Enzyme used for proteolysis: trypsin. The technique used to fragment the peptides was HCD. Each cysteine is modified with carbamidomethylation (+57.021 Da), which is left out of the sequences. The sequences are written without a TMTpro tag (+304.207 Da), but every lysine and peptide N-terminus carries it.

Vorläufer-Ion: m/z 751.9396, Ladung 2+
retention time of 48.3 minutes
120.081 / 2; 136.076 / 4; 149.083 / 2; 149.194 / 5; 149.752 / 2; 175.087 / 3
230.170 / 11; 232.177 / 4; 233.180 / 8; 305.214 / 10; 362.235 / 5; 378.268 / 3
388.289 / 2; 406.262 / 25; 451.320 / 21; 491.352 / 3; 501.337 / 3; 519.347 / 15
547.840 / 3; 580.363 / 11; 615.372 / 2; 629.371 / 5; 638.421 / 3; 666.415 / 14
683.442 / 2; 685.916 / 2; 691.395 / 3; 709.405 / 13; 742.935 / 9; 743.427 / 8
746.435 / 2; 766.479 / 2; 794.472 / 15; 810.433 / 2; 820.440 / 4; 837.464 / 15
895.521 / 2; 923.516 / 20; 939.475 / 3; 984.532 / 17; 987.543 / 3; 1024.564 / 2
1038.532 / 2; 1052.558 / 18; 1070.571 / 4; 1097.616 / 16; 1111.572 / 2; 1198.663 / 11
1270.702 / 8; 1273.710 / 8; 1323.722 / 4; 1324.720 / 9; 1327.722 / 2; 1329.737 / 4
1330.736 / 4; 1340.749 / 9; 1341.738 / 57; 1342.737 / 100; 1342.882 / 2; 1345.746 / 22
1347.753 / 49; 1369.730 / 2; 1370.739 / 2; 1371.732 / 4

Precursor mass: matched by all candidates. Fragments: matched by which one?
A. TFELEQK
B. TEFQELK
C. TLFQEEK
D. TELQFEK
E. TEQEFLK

C, i.e. TLFQEEK.

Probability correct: 0.99
Matched peaks:
| m/z | ion |
|---|---|
| 451.320 | y1 |
| 580.363 | y2 |
| 709.405 | y3 |
| 837.464 | y4 |
| 984.532 | y5 |
| 1097.616 | y6 |
| 406.262 | b1 |
| 519.347 | b2 |
| 666.415 | b3 |
| 794.472 | b4 |
| 923.516 | b5 |
| 1052.558 | b6 |
| 691.395 | y3-H2O |
| 820.440 | y4-NH3 |
| 501.337 | b2-H2O |
| 378.268 | a1 |
| 491.352 | a2 |
| 638.421 | a3 |
| 766.479 | a4 |
| 895.521 | a5 |
| 1024.564 | a6 |
| 742.935 | precursor-H2O++ |
| 743.427 | precursor-NH3++ |
| 120.081 | imm. F |
| 305.214 | intact tag |